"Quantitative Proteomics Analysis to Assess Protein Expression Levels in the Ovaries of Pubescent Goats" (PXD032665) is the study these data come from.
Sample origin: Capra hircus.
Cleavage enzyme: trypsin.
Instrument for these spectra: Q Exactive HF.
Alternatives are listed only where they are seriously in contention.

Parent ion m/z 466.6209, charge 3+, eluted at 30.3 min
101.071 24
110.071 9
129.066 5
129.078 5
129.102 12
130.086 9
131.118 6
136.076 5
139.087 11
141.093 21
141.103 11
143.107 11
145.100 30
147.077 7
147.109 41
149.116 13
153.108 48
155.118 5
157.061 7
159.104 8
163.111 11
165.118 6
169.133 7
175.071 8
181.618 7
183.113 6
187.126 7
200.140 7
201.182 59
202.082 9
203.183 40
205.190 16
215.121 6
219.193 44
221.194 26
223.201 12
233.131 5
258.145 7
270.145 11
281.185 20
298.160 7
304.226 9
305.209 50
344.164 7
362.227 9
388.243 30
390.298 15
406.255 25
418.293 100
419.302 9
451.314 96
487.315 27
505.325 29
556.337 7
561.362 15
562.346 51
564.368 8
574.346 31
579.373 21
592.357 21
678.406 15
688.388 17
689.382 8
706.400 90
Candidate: [+304.2054]-ISSNIQK[+304.2054] (confidence 99%)
Elemental formula: C47[13C]14H108N16[15N]2O18; Mass error: -6.5 ppm; Matched intensity: 46%; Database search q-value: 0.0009; Stretches of unproven order: none
Identified fragments: immonium Q = 101.071 | intact tag = 305.209 | a1 = 390.298 | b1 = 418.293 | y1 = 451.314 | b2-18 = 487.315 | b2 = 505.325 | y2-18 = 561.362 | y2-17 = 562.346 | b3-18 = 574.346 | y2 = 579.373 | b3 = 592.357 | a4 = 678.406 | b4-18 = 688.388 | b4 = 706.400